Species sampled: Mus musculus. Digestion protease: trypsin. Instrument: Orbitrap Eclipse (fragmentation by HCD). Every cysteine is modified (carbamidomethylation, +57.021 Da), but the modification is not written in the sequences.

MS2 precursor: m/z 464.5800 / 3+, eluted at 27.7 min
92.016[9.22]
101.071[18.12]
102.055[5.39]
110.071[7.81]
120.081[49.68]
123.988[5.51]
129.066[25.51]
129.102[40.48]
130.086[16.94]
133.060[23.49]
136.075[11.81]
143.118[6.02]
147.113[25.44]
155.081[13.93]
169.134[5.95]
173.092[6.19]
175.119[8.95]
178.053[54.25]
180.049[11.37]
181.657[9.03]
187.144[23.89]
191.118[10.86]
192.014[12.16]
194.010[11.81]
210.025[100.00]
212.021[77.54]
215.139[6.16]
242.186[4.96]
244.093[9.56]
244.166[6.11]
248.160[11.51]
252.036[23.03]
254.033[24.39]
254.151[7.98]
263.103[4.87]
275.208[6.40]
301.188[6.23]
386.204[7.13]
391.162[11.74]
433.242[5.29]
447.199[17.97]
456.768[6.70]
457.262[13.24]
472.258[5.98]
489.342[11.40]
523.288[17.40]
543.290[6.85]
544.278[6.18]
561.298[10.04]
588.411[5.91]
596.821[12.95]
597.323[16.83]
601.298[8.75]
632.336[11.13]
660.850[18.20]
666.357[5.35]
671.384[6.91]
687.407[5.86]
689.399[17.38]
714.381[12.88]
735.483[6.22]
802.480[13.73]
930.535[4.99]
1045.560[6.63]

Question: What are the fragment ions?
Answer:
101.071,a2
120.081,imm. F
129.066,b2
129.102,y1-H2O
130.086,y1-NH3
147.113,y1
248.160,y2
301.188,y3-H2O
391.162,int. FDQ
433.242,y4
456.768,y8-H2O 2+
457.262,y8-NH3 2+
523.288,y9 2+
543.290,y5-H2O
544.278,y5-NH3
561.298,y5
596.821,y10 2+
597.323,y10 2+ 13C
632.336,y11 2+
660.850,y12 2+
671.384,y6-H2O
689.399,y6
802.480,y7
930.535,y8
1045.560,y9

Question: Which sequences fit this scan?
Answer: AGAFDQLKQNATK
Reliability: confident, 99%

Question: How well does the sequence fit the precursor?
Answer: theoretical_mz=464.5808; error=-1.7 ppm.